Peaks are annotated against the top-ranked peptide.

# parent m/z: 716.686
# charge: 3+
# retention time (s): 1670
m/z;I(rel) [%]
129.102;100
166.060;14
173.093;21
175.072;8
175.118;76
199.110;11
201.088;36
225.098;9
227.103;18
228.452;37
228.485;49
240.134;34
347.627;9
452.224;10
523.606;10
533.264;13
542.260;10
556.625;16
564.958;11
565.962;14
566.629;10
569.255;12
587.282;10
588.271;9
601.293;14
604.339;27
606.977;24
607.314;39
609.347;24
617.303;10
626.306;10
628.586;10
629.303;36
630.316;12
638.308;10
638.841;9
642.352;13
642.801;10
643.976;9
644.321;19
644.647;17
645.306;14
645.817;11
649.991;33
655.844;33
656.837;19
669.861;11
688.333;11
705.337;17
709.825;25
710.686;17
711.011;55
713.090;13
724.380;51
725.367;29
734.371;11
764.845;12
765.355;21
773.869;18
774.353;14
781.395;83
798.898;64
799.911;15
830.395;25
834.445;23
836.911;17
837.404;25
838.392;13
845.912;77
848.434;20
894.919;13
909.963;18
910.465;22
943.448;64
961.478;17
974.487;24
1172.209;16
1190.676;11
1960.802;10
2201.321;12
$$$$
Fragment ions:
175.118,y1
609.347,y5
604.339,y10++
655.844,y11++
724.380,y12++
781.395,y13++
845.912,y14++
909.963,y15++
606.977,y15+++
974.487,y16++
649.991,y16+++
201.088,b2
836.911,y14-H2O++
837.404,y14-NH3++
569.255,b5-H2O
173.093,a2
710.686,p-H2O+++
711.011,p-NH3+++
607.314,y15+++ isotope
910.465,y15++ isotope
Plausible peptides: {"AEEKENHCPTMLRPLSHR": 0.99}
Calculated monoisotopic mass: 2147.0364 Da
Explained intensity: 39%
Bonds covered: 9 of 17
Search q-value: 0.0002
Precursor neutral mass: 2147.036 Da
Residues the ladder does not order: A1-E2, P9-R13, P14-H17

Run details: This one is from Homo sapiens. Digest: trypsin. The measurements used Orbitrap Exploris 480 as the mass spectrometer and HCD for fragmentation.